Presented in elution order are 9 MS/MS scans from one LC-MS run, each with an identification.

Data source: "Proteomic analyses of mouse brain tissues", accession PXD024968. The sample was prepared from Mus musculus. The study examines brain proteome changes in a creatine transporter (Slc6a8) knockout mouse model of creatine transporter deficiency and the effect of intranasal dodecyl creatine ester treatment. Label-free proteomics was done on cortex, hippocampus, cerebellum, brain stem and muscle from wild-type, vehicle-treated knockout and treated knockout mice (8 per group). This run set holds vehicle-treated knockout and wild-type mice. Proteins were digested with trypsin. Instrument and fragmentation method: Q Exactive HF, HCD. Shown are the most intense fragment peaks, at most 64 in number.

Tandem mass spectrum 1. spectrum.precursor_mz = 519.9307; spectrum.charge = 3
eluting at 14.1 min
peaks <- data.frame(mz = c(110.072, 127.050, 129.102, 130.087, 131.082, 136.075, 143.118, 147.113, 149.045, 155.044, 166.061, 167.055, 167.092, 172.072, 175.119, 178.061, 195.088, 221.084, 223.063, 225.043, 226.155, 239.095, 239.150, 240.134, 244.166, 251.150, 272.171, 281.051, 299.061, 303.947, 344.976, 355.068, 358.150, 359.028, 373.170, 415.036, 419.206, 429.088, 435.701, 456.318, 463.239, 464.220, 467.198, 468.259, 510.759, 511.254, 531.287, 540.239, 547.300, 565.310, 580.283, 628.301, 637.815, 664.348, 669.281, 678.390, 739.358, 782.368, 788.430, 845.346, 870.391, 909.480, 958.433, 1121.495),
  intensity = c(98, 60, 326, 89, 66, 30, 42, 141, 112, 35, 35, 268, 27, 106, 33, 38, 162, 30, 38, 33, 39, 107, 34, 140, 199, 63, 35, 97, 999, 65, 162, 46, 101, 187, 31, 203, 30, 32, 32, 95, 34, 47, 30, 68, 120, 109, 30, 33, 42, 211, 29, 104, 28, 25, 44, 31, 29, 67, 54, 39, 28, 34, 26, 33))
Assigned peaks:
147.113 → y1 +K
468.259 → y4 +PSH
565.310 → y5 +P
678.390 → y6 +L
172.072 → b2 +GN
637.815 → b12++
129.102 → y1-H2O
130.087 → y1-NH3
547.300 → y5-H2O
155.044 → b2-NH3
110.072 → Imm-H
Proposed sequence: GNIETNHNLPPSHK
Probability: 90%
Protein match: Isocitrate dehydrogenase [NAD] subunit gamma 1, mitochondrial (Idh3g, P70404); Order not fixed by the main ion series: G1-N2, I3-N8, P11-S12

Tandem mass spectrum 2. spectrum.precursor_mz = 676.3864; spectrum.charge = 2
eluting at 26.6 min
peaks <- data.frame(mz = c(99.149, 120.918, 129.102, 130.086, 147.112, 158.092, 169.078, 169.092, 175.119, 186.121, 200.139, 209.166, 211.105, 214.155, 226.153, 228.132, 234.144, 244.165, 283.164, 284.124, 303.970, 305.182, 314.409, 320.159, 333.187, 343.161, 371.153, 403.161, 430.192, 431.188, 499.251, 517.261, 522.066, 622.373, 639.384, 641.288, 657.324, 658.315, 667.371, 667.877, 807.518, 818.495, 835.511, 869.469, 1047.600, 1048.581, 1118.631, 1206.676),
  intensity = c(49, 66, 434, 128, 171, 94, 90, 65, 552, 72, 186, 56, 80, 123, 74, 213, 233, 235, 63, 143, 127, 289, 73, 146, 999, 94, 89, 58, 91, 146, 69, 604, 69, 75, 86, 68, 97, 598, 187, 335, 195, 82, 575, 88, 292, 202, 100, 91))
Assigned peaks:
147.112 → y1 +K
234.144 → y2 +S
305.182 → y3 +A
517.261 → y5 +PD
639.384 → b5
835.511 → b7 +PV
1047.600 → b9 +PD
1118.631 → b10 +A
129.102 → y1-H2O
130.086 → y1-NH3
499.251 → y5-H2O
1206.676 → y11-NH3
622.373 → b5-NH3
818.495 → b7-NH3
214.155 → a2
807.518 → a7
667.371 → precursor-H2O++
667.877 → precursor-NH3++
284.124 → internal PDA
371.153 → internal PDAS
Proposed sequence: QLLRQPVPDASK
Probability: 90%
Protein match: PDZ and LIM domain protein 7 (Pdlim7, Q3TJD7); Order not fixed by the main ion series: Q1-Q5, P6-V7, P8-D9

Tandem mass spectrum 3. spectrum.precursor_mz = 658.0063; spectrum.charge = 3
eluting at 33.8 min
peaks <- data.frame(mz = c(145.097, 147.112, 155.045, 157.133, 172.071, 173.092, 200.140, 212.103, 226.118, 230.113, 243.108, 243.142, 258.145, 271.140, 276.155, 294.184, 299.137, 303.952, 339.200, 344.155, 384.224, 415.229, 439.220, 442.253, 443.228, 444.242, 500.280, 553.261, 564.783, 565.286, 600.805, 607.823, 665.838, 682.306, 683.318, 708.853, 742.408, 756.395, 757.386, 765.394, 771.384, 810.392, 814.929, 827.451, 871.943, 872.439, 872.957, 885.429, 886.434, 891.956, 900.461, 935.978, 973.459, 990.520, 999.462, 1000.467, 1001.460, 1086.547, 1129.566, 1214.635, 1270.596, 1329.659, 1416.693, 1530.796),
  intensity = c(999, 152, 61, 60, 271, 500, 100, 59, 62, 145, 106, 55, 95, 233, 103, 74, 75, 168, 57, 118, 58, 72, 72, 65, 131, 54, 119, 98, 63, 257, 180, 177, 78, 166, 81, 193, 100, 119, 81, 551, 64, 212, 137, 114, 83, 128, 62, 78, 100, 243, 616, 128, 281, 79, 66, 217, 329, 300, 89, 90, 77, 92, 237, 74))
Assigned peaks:
147.112 → y1 +K
276.155 → y2 +E
439.220 → y3 +Y
553.261 → y4 +N
682.306 → y5 +E
810.392 → y6 +K
973.459 → y7 +Y
1086.547 → y8 +L
1214.635 → y9 +K
607.823 → y9++
1329.659 → y10 +D
1416.693 → y11 +S
708.853 → y11++
765.394 → y12++ +L
814.929 → y13++ +V
871.943 → y14++ +N
900.461 → y15++ +G
935.978 → y16++ +A
173.092 → b2 +TA
230.113 → b3 +G
344.155 → b4 +N
443.228 → b5 +V
500.280 → b10++
258.145 → y2-H2O
756.395 → y12-H2O++
891.956 → y15-NH3++
212.103 → b3-H2O
145.097 → a2
415.229 → a5
172.071 → internal GN
243.108 → internal AGN
271.140 → internal GNV
384.224 → internal GNVL
444.242 → internal LSDK
872.439 → y14++ M+1
Proposed sequence: TAGNVLSDKLYKENYEK
Probability: 99%
Protein match: Nebulin (Neb, A0A571BF58); Order not fixed by the main ion series: none

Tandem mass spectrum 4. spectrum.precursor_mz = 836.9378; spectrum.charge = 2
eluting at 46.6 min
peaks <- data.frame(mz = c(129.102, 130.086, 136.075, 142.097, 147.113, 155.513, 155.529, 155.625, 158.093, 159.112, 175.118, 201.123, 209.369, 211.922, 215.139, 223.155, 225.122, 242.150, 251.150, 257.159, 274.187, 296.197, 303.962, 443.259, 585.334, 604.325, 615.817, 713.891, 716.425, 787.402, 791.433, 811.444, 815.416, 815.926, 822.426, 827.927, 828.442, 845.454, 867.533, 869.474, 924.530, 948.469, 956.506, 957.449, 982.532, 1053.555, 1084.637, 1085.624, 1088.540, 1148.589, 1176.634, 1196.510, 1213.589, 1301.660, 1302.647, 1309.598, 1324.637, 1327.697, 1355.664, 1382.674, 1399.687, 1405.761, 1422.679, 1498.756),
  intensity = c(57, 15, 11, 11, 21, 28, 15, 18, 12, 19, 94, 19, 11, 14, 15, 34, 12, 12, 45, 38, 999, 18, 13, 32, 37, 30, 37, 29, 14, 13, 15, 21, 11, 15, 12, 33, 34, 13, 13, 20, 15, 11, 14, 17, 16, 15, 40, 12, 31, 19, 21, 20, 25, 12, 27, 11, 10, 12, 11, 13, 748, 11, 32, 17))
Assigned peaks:
175.118 → y1 +R
274.187 → y2 +V
585.334 → y5 +PVD
615.817 → y10++
787.402 → y13++ +TLE
201.123 → b2 +VT
1088.540 → b9
1399.687 → b12 +PVD
1498.756 → b13 +V
158.093 → y1-NH3
257.159 → y2-NH3
811.444 → y7-NH3
924.530 → y8-NH3
1213.589 → y10-NH3
296.197 → b3-H2O
827.927 → precursor-H2O++
215.139 → internal TL
Proposed sequence: VTLEC[+57.0215]ELSRPVDVR
Probability: 90%
Protein match: Obscurin (Obscn, A2AAJ9); Order not fixed by the main ion series: L3-E4, C5-R9, P10-D12

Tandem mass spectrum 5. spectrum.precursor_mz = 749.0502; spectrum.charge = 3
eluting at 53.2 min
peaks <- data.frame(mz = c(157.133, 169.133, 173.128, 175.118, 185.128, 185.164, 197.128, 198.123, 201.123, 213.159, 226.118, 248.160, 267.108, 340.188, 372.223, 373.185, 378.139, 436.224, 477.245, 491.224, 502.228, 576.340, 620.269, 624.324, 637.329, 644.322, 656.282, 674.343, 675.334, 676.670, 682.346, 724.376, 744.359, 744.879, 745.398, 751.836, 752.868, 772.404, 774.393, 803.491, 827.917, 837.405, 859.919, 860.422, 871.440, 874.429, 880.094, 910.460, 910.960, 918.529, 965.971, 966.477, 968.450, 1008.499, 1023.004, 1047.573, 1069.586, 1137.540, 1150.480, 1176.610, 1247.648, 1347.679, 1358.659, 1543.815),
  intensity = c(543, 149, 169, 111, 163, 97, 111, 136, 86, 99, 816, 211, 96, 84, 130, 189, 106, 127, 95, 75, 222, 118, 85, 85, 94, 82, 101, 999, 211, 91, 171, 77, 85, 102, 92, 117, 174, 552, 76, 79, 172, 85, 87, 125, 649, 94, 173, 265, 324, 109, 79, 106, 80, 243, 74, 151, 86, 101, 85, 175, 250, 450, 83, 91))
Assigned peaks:
175.118 → y1 +R
637.329 → y5
774.393 → y6 +H
871.440 → y7 +P
436.224 → y7++
1008.499 → y8 +H
1137.540 → y9 +E
1347.679 → y11 +PL
674.343 → y11++
772.404 → y13++ +PV
910.460 → y15++ +FE
1023.004 → y17++ +PQ
682.346 → y17+++
201.123 → b2 +SL
827.917 → y14-H2O++
965.971 → y16-NH3++
173.128 → a2
340.188 → internal PLE
373.185 → internal PQF
477.245 → internal PLEH
502.228 → internal PQFE
910.960 → y15++ M+1
966.477 → y16-NH3++ M+1
Proposed sequence: SLPQFEPVPLEHPHYEVAR
Probability: 99%
Protein match: Ryanodine receptor 1 (Ryr1, E9PZQ0); Order not fixed by the main ion series: S1-L2, P3-Q4, F5-E6, P7-V8, P9-L10, Y15-A18

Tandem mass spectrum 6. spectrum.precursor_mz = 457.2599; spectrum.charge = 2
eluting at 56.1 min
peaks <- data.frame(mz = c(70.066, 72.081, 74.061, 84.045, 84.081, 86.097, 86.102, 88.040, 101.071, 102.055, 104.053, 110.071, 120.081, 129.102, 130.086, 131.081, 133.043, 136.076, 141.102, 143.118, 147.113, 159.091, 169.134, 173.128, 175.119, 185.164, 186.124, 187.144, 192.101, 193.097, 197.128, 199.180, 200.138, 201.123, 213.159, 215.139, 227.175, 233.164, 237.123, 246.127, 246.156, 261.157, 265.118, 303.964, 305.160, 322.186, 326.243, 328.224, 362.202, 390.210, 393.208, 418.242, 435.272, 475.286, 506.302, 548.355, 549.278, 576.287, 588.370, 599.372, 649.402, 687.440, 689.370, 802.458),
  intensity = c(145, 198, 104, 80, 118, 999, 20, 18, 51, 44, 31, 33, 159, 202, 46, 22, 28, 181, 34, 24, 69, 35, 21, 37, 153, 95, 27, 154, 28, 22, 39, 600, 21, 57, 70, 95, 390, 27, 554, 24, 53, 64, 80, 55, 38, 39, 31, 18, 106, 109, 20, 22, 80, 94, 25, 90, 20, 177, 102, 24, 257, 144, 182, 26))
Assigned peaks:
175.119 → y1 +R
322.186 → y2 +F
435.272 → y3 +I
548.355 → y4 +L
649.402 → y5 +T
265.118 → b2 +TY
305.160 → y2-NH3
418.242 → y3-NH3
74.061 → a1
237.123 → a2
328.224 → internal TLI
86.097 → Imm-L/I
120.081 → Imm-F
136.076 → Imm-Y
Proposed sequence: TYTLIFR
Probability: 99%
Protein match: Obscurin (Obscn, A2AAJ9); Order not fixed by the main ion series: T1-Y2

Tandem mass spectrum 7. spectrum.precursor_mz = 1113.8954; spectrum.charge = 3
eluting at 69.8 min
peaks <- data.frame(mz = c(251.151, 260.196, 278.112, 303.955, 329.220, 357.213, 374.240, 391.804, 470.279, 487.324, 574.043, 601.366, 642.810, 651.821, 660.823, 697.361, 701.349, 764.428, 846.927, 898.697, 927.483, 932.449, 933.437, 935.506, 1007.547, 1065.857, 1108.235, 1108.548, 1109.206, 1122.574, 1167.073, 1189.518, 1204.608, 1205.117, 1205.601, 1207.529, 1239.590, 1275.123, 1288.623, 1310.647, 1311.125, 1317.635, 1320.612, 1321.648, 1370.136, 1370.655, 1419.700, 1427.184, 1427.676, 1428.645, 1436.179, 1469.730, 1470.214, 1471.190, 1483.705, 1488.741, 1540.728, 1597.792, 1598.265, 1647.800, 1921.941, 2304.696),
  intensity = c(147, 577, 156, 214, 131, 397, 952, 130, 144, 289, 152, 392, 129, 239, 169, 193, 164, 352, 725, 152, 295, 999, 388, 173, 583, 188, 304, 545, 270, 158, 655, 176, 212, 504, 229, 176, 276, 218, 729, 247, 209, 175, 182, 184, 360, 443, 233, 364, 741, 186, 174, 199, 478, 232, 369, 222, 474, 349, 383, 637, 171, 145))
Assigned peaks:
260.196 → y2 +LK
374.240 → y3 +N
487.324 → y4 +I
601.366 → y5 +N
764.428 → y6 +Y
1007.547 → y9 +SGV
1122.574 → y10 +D
697.361 → y12++ +RD
846.927 → y15++ +VAE
1204.608 → y22++
1310.647 → y24++ +PD
470.279 → b4
932.449 → b8
660.823 → b12++
1419.700 → b13 +V
1647.800 → b15 +ID
1167.073 → b21++
1288.623 → b24++ +SGV
1370.136 → b25++ +Y
1427.184 → b26++ +N
1483.705 → b27++ +I
1540.728 → b28++ +N
357.213 → y3-NH3
651.821 → b12-H2O++
701.349 → b13-H2O++
1108.235 → precursor-NH3+++
278.112 → internal YN
1205.117 → y22++ M+1
1427.676 → b26++ M+1
Proposed sequence: IRAESYPDSSTLVIDVAERDDSGVYNINLK
Probability: 90%
Protein match: Myosin-binding protein C, slow-type (Mybpc1, A0A571BEN1); Order not fixed by the main ion series: I1-E4, S5-Y6, P7-D8, S9-L12, I14-D15, V16-E18, R19-D20, S22-V24, L29-K30

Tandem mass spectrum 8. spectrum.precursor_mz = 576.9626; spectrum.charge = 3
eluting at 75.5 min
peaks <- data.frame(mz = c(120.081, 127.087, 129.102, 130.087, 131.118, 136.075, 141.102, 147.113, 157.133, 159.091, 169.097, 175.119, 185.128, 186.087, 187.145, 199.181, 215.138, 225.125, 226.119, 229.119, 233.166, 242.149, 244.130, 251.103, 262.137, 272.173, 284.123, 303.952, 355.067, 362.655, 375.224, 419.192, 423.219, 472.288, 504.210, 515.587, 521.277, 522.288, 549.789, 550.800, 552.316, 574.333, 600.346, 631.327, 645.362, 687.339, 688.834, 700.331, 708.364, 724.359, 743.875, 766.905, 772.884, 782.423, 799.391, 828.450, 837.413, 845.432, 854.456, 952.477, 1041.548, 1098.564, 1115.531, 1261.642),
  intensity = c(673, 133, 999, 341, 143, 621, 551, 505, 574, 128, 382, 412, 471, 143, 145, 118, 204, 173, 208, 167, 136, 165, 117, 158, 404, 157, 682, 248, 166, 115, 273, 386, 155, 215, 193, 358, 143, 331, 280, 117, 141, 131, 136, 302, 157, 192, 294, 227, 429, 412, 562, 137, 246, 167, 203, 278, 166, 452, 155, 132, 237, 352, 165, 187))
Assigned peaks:
147.113 → y1 +K
262.137 → y2 +D
375.224 → y3 +L
522.288 → y4 +F
708.364 → y5 +W
845.432 → y6 +H
423.219 → y6++
1041.548 → y8 +PV
521.277 → y8++
1098.564 → y9 +G
549.789 → y9++
1261.642 → y10 +Y
631.327 → y10++
688.834 → y11++ +D
724.359 → y12++ +A
772.884 → y13++ +P
515.587 → y13+++
185.128 → b2 +IA
129.102 → y1-H2O
130.087 → y1-NH3
244.130 → y2-H2O
799.391 → y14-H2O++
157.133 → a2
141.102 → internal AP-CO
169.097 → internal AP
229.119 → internal LD
284.123 → internal PAD
504.210 → internal PADYG
120.081 → Imm-F
136.075 → Imm-Y
159.091 → Imm-W
Proposed sequence: IAPADYGPVHWFLDK
Probability: 99%
Protein match: Obscurin (Obscn, A2AAJ9); Order not fixed by the main ion series: I1-A2, P8-V9

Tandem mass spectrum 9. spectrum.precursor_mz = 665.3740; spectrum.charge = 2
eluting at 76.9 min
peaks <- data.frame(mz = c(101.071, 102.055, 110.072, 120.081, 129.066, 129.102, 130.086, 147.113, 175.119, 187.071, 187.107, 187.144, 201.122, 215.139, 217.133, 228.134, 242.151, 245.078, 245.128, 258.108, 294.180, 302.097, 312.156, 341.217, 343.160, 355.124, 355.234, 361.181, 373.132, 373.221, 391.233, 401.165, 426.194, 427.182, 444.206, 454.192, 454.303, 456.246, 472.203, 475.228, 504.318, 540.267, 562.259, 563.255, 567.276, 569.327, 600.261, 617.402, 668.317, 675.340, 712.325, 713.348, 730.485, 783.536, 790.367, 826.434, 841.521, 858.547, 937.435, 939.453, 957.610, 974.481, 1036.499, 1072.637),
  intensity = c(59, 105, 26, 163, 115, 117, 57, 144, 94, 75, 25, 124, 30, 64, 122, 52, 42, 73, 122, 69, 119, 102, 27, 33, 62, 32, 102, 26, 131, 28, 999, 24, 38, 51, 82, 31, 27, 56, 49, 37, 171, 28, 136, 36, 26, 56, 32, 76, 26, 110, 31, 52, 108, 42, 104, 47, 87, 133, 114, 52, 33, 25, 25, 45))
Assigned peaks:
147.113 → y1 +K
294.180 → y2 +F
391.233 → y3 +P
504.318 → y4 +I
617.402 → y5 +L
730.485 → y6 +L
858.547 → y7 +Q
957.610 → y8 +V
1072.637 → y9 +D
129.066 → b2 +AG
258.108 → b3 +E
373.132 → b4 +D
472.203 → b5 +V
600.261 → b6 +Q
713.348 → b7 +L
826.434 → b8 +L
129.102 → y1-H2O
130.086 → y1-NH3
373.221 → y3-H2O
841.521 → y7-NH3
355.124 → b4-H2O
454.192 → b5-H2O
101.071 → a2
444.206 → a5
187.071 → internal GE
217.133 → internal PF-CO
228.134 → internal VQ
242.151 → internal QL
245.078 → internal ED
245.128 → internal PF
302.097 → internal GED
341.217 → internal VQL
343.160 → internal DVQ
355.234 → internal QLL
401.165 → internal GEDV
454.303 → internal VQLL
456.246 → internal DVQL
102.055 → Imm-E
120.081 → Imm-F
Proposed sequence: AGEDVQLLIPFK
Probability: 99%
Protein match: Titin (Ttn, A2ASS6); Order not fixed by the main ion series: A1-G2